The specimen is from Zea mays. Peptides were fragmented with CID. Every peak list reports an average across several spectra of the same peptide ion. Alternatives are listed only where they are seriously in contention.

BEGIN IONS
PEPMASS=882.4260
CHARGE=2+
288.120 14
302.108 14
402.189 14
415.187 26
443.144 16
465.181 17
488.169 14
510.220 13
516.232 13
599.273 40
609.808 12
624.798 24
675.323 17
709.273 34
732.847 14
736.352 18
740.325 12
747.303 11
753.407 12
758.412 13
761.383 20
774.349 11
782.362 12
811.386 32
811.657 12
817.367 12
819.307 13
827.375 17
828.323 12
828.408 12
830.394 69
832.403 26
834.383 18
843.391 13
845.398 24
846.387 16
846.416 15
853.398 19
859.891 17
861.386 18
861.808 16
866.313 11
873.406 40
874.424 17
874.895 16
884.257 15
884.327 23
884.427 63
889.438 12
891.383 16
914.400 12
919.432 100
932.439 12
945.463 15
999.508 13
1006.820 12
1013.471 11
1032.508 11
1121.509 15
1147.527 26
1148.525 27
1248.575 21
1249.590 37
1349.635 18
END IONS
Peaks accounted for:
919.432 → y9
599.273 → b5-H2O
873.406 → parent-H2O²⁺
1148.525 → y11 M+1
832.403 → y8
1147.527 → y11
415.187 → b3
624.798 → y12²⁺
845.398 → b7
1248.575 → y12
1349.635 → y13
675.323 → y13²⁺
827.375 → b7-H2O
846.416 → b7 M+1
302.108 → b2
516.232 → b4
914.400 → b8-H2O
932.439 → b8
1032.508 → y10
Best candidate: DWLTTN[Deamidated]ISPDVASSTR, probability 0.90
Mods: deamidation on N6; Formula: C75H118N20O29; Intensity explained: 37%; Cleavages seen: 7 of 15; Stretches of unproven order: D1-W2, P9-R16